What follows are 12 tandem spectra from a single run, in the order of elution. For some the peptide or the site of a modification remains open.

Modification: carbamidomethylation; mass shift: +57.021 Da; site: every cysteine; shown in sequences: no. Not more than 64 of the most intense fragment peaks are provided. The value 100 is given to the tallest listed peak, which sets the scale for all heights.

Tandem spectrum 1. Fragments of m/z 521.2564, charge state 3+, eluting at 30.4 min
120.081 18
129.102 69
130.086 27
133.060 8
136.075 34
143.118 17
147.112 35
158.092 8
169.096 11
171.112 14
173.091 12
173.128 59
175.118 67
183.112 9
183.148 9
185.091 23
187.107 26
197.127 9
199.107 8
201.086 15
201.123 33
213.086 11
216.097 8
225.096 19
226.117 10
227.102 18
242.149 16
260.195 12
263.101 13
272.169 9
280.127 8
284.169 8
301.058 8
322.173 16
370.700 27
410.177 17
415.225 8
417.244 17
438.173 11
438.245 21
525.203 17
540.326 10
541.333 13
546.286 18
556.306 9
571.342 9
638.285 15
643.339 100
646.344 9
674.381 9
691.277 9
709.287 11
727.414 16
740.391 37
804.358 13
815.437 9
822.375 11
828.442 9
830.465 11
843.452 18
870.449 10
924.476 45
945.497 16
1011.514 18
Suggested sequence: LN[+0.9840]GQHSPSPPEIER, 95%
PTMs: deamidation on N2 | Monoisotopic mass: 1560.7532 Da
Peak assignments:
643.339  y5
175.118  y1
924.476  y8
740.391  y6
201.123  a2
370.700  y6 2+
1011.514  y9
546.286  y4
410.177  GQHS internal
417.244  y3
322.173  y5 2+
638.285  b6
804.358  b8-H2O
438.173  N[+0.9840]GQH internal
822.375  b8
158.092  y1-NH3

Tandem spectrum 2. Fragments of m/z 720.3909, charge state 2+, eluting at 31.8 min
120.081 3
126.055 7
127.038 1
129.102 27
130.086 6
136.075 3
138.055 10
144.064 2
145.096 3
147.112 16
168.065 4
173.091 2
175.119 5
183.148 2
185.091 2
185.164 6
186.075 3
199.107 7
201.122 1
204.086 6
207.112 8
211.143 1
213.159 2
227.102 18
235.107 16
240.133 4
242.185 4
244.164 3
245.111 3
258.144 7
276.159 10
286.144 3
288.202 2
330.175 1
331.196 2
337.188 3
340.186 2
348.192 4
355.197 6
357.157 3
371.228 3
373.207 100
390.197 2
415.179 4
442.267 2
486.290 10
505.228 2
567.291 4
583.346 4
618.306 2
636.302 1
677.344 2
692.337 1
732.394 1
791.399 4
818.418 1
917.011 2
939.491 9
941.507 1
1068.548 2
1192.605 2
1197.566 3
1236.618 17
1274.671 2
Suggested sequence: IKEEPGMAPIPEK at M+1, 90%
PTMs: none | Monoisotopic mass: 1437.7538 Da
Peak assignments:
373.207  y3
129.102  y1-H2O
227.102  EP internal
147.112  y1
276.159  y2
486.290  y4
939.491  y9
258.144  y2-H2O
199.107  EP-CO internal
130.086  y1-NH3
355.197  y3-H2O
583.346  y5
567.291  PGMAPI internal
242.185  b2
1197.566  y11
371.228  b3
357.157  PGMA internal
1068.548  y10
340.186  IPE internal
183.148  PI-CO internal
211.143  PI internal

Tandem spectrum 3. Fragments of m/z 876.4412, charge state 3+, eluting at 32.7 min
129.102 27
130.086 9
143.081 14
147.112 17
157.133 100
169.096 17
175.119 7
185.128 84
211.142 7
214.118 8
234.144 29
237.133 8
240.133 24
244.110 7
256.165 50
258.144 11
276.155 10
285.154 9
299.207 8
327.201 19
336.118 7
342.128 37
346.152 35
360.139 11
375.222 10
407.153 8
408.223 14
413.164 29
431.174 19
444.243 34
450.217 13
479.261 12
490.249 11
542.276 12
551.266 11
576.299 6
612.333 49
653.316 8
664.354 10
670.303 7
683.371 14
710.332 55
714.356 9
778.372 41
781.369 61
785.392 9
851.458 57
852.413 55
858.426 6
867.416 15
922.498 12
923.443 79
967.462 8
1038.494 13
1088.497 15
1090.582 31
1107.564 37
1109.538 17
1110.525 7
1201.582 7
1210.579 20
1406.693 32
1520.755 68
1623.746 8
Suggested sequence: KESVAHWEAQITEIIQWVSDEK at M+1, 45%
Peak assignments:
444.243  b4
129.102  y1-H2O
240.133  b2-H2O
147.112  y1
1038.494  b9
258.144  b2
276.155  y2
130.086  y1-NH3
967.462  b8

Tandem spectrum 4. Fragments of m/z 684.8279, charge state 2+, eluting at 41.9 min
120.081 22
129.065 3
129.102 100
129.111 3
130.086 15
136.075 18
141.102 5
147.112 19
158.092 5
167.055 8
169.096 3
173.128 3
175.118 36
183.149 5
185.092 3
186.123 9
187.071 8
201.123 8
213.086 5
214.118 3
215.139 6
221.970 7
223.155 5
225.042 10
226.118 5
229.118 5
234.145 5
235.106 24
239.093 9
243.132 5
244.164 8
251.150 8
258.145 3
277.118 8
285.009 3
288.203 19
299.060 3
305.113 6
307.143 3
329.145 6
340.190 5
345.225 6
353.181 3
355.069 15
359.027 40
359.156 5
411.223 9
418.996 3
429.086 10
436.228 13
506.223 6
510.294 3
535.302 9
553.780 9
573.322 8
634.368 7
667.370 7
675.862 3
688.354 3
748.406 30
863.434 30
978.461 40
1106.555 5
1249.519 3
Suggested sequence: DFKDN[+0.9840]NVVFNR, 98%
PTMs: deamidation on N5 | Monoisotopic mass: 1367.6470 Da
Peak assignments:
978.461  y8
175.118  y1
863.434  y7
748.406  y6
235.106  a2
120.081  F immonium
436.228  y3
535.302  y4
553.780  y9 2+
634.368  y5
506.223  b4
329.145  N[+0.9840]NV internal
1106.555  y9
158.092  y1-NH3
359.156  KDN[+0.9840] internal

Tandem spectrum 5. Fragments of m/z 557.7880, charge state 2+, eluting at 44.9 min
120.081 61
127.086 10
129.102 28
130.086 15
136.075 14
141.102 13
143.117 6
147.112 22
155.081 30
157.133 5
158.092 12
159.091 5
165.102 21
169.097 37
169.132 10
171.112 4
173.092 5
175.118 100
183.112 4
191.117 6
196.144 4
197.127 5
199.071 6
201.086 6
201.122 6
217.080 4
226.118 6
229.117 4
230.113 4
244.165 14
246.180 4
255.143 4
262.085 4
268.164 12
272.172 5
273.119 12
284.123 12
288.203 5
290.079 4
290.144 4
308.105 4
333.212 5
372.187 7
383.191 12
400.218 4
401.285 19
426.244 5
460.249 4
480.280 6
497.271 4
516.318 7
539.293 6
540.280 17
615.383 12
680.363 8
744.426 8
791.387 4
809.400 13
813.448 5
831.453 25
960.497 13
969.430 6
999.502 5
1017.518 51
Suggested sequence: PGESEVDLLR, 99%
PTMs: none | Monoisotopic mass: 1113.5666 Da
Peak assignments:
175.118  y1
1017.518  y9
155.081  b2
831.453  y7
401.285  y3
960.497  y8
158.092  y1-NH3
284.123  b3
615.383  y5
127.086  a2
744.426  y6
516.318  y4
201.122  EV-CO internal
199.071  ES-H2O internal
999.502  y9-H2O
288.203  y2
813.448  y7-H2O
217.080  ES internal
229.117  EV internal

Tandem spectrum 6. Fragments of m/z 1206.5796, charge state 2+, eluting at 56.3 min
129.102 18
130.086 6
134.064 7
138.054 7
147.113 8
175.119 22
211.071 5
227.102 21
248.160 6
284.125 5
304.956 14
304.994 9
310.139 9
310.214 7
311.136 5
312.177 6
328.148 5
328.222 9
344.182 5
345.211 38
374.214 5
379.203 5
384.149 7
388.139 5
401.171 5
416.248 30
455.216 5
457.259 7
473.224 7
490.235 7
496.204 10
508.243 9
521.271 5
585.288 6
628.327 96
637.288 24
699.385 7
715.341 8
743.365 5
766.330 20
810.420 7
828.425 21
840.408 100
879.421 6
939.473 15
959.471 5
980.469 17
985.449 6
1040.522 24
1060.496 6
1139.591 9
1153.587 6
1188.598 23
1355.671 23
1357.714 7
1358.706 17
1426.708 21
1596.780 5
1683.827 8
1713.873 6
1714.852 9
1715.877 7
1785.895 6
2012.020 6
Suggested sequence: ASGANPETSGLASEVTVPDPDAPTK at M+1, 99%
PTMs: none | Monoisotopic mass: 2410.1500 Da
Peak assignments:
840.408  y8
628.327  y6
345.211  y3
416.248  y4
1040.522  y10
1355.671  y13
227.102  PE internal
1426.708  y14
129.102  y1-H2O
939.473  y9
496.204  PDPDA internal
310.139  PDP internal
1139.591  y11
147.113  y1
1683.827  y17
384.149  b5-NH3
985.449  b11
130.086  y1-NH3
248.160  y2
585.288  PETSGL internal
328.148  PET internal
284.125  PDA internal
401.171  b5

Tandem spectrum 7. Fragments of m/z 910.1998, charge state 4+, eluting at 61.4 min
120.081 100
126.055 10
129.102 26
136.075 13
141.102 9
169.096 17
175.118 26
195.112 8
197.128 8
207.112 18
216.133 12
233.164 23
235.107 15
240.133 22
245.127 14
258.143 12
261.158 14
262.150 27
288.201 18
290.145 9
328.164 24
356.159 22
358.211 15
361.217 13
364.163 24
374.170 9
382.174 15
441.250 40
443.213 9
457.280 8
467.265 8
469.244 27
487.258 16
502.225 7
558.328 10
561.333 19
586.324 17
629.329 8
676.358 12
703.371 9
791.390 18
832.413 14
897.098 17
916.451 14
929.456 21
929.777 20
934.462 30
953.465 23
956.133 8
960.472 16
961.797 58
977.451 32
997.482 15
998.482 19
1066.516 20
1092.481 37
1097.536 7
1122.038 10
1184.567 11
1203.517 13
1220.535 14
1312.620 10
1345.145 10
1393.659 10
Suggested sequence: EPFLVPAPPPPLKDESGGGGGPEVQSHQEAASGELR at M+1, 90%
PTMs: none | Monoisotopic mass: 3635.7856 Da
Peak assignments:
120.081  F immonium
961.797  y29 3+
469.244  b4-H2O
175.118  y1
356.159  b3-H2O
929.456  y28 3+
288.201  y2
897.098  y27 3+
586.324  b5
487.258  b4
960.472  y9
358.211  PFL internal
832.413  y8
1184.567  y11
1393.659  y28 2+
1312.620  y12
1345.145  y27 2+
558.328  a5
703.371  y7
374.170  b3
457.280  PFLV internal
1097.536  y10

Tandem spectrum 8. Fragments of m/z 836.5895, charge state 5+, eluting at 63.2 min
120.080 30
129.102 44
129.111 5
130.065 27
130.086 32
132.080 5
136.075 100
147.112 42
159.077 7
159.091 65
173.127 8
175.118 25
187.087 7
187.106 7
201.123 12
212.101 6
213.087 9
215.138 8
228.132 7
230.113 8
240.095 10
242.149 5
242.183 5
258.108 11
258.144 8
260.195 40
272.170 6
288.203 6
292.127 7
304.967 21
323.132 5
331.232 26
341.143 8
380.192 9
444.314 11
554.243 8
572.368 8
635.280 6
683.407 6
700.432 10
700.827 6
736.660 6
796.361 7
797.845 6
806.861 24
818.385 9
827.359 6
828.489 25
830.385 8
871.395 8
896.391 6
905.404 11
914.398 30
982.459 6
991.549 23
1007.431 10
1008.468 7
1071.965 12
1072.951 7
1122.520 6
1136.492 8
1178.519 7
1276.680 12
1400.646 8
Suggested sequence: ELHKDVRDEESTGDESWEQTQEGDVGDLYQQQLALK at M+3, 90%
PTMs: none | Monoisotopic mass: 4174.9203 Da
Peak assignments:
136.075  Y immonium
159.091  W immonium
129.102  y1-H2O
147.112  y1
260.195  y2
130.086  y1-NH3
914.398  b16 2+
331.232  y3
828.489  y7
991.549  y8
1276.680  y11
1071.965  b18 2+
258.108  EQ internal
905.404  b16-H2O 2+
444.314  y4
700.432  y6
240.095  EQ-H2O internal
1007.431  b17 2+
380.192  b3
230.113  QT internal
215.138  a2
572.368  y5
159.077  TG internal
292.127  YQ internal
683.407  y6-NH3
212.101  QT-H2O internal
797.845  b14-NH3 2+
242.149  QL internal
242.183  y2-H2O
129.111  R immonium

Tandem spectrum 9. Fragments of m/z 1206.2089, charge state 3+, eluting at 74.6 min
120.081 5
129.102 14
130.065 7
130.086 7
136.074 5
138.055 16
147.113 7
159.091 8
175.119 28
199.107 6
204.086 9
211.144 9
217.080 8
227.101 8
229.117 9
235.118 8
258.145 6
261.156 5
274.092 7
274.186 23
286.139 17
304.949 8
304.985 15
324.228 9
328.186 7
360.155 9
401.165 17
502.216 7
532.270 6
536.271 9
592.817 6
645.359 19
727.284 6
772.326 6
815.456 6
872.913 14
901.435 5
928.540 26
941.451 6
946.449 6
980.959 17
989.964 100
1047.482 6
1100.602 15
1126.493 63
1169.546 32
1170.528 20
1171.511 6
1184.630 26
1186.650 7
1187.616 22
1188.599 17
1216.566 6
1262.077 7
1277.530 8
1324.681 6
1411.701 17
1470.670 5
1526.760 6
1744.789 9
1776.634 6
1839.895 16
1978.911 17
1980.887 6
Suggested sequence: DGLDTSSSSELNAPFDPHSMDSHSGDIAVIEEVR at M+2, 99%
PTMs: none | Monoisotopic mass: 3613.6115 Da
Peak assignments:
989.964  y18 2+
1169.546  y21 2+
175.119  y1
928.540  y8
274.186  y2
1187.616  y11
645.359  y5
980.959  y18-H2O 2+
286.139  b3
1978.911  y18
401.165  b4
1411.701  y13
1100.602  y10
872.913  y16 2+
1744.789  y16
229.117  LD internal
360.155  PFD internal
1277.530  b13
235.118  PH internal
217.080  DT internal
1262.077  y23 2+
502.216  b5
258.145  a3
1526.760  y14
532.270  y4
1047.482  y19 2+
1324.681  y12
815.456  y7
941.451  y17 2+
120.081  F immonium

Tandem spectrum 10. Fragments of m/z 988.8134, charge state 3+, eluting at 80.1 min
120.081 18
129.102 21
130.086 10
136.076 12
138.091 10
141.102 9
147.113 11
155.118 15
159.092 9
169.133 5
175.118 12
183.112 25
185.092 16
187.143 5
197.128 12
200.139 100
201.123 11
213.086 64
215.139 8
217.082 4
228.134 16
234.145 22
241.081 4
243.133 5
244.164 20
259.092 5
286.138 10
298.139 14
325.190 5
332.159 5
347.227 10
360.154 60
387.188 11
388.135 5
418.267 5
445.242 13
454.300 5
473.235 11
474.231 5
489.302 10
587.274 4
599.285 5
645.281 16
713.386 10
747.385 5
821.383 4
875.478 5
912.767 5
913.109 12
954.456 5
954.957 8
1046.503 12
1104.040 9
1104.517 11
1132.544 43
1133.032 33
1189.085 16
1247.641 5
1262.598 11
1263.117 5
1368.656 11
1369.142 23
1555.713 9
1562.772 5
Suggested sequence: NLPDFLGDLASEEDSIEKDKEEAAISK at M+1, 99%
PTMs: none | Monoisotopic mass: 2962.4295 Da
Peak assignments:
200.139  a2
360.154  PDF internal
1132.544  y21 2+
234.145  y2
129.102  y1-H2O
120.081  F immonium
228.134  b2
1189.085  y22 2+
1046.503  y19 2+
913.109  y25 3+ M+1
147.113  y1
1368.656  y25 2+
1262.598  y23 2+
201.123  y4-NH3 2+
473.235  LPDF internal
387.188  KEE internal
286.138  LGD internal
130.086  y1-NH3
489.302  y5
347.227  y3
1104.040  y20 2+
954.957  y17 2+ M+1
875.478  y8
1247.641  y11
912.767  y25 3+
418.267  y4
954.456  y17 2+
1562.772  y14
325.190  b3
747.385  y7
587.274  b5

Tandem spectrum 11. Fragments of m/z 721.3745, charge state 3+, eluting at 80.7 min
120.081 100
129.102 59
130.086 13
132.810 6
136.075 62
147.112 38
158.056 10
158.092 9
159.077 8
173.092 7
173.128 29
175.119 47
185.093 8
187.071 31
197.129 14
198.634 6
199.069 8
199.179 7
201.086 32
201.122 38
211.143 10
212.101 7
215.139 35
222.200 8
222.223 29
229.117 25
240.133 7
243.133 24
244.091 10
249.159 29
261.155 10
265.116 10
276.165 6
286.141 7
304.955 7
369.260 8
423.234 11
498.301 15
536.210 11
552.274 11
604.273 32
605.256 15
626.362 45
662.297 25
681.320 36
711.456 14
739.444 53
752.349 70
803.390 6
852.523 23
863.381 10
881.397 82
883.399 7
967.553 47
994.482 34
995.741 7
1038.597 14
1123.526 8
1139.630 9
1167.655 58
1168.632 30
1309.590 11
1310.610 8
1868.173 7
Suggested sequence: RLVEQLLDAEIEAEEFTR at M+1, 99%
PTMs: none | Monoisotopic mass: 2160.1063 Da
Peak assignments:
120.081  F immonium
881.397  y7
752.349  y6
739.444  b6
175.119  y1
967.553  b8
626.362  b5
201.122  VE-CO internal
681.320  y5
215.139  EI-CO internal
994.482  y8
201.086  AE internal
187.071  DA internal
229.117  VE internal
243.133  EI internal
852.523  b7
498.301  b4
1038.597  b9
1309.590  y11
552.274  y4
423.234  y3
863.381  y7-H2O
158.092  y1-NH3
159.077  DA-CO internal
369.260  b3
1123.526  y9
173.092  AE-CO internal
276.165  y2

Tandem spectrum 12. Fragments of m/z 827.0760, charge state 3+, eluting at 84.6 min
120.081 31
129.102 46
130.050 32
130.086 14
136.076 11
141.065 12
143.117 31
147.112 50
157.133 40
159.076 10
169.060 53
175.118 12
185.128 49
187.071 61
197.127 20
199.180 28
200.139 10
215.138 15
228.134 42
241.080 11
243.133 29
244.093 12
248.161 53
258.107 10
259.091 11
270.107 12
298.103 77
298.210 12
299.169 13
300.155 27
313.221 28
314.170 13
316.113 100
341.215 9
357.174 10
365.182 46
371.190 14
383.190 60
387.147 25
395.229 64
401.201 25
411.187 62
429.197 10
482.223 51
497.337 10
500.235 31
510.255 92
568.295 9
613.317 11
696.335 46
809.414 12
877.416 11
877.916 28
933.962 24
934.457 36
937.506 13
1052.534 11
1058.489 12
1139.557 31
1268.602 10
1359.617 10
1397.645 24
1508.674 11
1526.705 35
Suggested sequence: EGEIAILGGIEEESDKLWN[+0.9840]FTK, 99%
PTMs: deamidation on N19 | Monoisotopic mass: 2478.2166 Da
Peak assignments:
316.113  b3
510.255  y4
298.103  b3-H2O
395.229  y3
411.187  b4-H2O
187.071  b2
169.060  b2-H2O
248.161  y2
482.223  b5-H2O
147.112  y1
185.128  IA internal
696.335  y5
129.102  y1-H2O
228.134  LGG internal
157.133  IA-CO internal
934.457  y16 2+ M+1
1526.705  y12
1139.557  y9
500.235  b5
120.081  F immonium
243.133  EI internal
300.155  GEI internal
401.201  a4
1397.645  y11
933.962  y16 2+
215.138  EI-CO internal
371.190  GEIA internal
130.086  y1-NH3
937.506  y7
314.170  EIA internal
298.210  IAI internal
809.414  y6
613.317  b6
259.091  EE internal
1508.674  y12-H2O
1052.534  y8
241.080  EE-H2O internal
877.416  y15 2+
429.197  b4
357.174  GGIE internal
1268.602  y10
159.076  a2
341.215  ILGG internal

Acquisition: Taxonomy: Mus musculus. Sample details: material: male germ cells; fraction: fraction 1. Digestion was done with trypsin. Setup: Q Exactive HF, HCD.